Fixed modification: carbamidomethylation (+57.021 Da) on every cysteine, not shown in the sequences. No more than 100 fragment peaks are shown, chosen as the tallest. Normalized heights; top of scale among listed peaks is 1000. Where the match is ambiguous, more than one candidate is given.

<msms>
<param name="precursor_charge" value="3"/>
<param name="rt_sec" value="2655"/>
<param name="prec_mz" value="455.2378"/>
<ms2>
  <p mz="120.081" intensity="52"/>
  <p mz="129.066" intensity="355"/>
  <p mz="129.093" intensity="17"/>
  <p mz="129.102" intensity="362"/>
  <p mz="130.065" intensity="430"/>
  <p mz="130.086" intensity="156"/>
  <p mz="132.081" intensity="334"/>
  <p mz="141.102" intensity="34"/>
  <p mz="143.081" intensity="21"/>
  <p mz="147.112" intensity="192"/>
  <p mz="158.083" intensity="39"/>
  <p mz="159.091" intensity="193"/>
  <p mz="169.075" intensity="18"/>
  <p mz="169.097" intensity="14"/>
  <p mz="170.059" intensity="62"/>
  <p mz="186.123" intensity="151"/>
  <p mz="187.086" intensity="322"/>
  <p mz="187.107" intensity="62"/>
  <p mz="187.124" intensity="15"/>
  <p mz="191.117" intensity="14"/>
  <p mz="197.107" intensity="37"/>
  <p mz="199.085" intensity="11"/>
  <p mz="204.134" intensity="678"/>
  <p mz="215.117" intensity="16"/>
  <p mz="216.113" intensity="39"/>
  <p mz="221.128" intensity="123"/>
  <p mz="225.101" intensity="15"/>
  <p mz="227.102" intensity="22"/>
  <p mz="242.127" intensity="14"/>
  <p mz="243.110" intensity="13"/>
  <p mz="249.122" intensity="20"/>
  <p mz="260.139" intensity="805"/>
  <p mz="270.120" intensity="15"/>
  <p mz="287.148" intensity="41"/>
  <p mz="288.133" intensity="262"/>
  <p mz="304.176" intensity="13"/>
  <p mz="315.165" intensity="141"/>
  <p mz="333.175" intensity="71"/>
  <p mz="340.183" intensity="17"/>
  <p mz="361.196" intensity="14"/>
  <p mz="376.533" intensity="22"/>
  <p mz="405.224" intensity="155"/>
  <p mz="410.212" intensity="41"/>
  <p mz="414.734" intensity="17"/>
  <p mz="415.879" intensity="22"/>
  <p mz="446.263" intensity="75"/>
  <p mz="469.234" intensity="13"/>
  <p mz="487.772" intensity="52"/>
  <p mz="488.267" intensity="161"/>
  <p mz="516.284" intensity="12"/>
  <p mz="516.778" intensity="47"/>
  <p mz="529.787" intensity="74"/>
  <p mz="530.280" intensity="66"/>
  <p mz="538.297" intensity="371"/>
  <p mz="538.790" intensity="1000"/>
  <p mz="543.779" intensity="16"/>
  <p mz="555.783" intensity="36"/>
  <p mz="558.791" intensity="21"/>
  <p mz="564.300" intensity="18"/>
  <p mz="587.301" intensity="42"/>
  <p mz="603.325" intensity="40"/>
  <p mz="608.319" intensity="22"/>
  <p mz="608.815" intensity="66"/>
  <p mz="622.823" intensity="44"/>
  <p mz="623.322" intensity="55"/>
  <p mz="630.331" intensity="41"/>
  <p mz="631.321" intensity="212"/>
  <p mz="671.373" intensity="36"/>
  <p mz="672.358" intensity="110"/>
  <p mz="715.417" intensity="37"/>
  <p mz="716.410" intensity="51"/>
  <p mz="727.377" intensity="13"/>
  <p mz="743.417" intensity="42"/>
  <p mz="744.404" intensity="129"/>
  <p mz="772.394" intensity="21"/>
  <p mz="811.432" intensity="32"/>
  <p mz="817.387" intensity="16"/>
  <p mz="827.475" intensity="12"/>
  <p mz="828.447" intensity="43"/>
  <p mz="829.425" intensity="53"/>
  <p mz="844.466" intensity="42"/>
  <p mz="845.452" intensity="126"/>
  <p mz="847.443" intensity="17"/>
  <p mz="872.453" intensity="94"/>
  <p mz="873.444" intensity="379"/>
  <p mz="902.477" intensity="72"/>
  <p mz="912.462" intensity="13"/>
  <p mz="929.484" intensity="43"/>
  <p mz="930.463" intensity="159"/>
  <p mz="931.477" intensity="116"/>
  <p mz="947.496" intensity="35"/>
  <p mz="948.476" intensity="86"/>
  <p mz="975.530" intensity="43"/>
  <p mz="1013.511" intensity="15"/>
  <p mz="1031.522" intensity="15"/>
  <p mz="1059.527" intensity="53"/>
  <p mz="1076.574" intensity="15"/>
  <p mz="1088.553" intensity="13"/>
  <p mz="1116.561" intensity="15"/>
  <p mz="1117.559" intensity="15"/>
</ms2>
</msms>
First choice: TWTFRPQ(+0.98)LEGK
Assignment confidence: 98%
Modified residues: deamidation on Q7
Mass error: -1.2 ppm
Bonds covered: 8 of 10
Protein match: Nucleoplasmin-2 (NPM2, Q86SE8)
Position in protein: 29-39
Measured neutral mass: 1362.692 Da
Order not fixed by the main ion series: T1-W2, P6-Q7
Annotated peaks: 147.112 y1 | 204.134 y2 | 333.175 y3 | 446.263 y4 | 672.358 y6 | 828.447 y7 | 414.734 y7++ | 975.530 y8 | 488.267 y8++ | 1076.574 y9 | 538.790 y9++ | 288.133 b2 | 1031.522 b8 | 129.102 y1-H2O | 130.086 y1-NH3 | 186.123 y2-H2O | 187.107 y2-NH3 | 315.165 y3-H2O | 215.117 y4-NH3++ | 811.432 y7-NH3 | 1059.527 y9-NH3 | 529.787 y9-H2O++ | 530.280 y9-NH3++ | 622.823 y10-H2O++ | 623.322 y10-NH3++ | 270.120 b2-H2O | 1013.511 b8-H2O | 260.139 a2 | 221.128 internal TF-CO | 227.102 internal PQ(+0.98) | 249.122 internal TF | 304.176 internal FR | 405.224 internal TFR | 120.081 imm(F) | 159.091 imm(W)

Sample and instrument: This one is from Homo sapiens. Proteolysis was carried out with trypsin. Tandem mass spectra were obtained by HCD.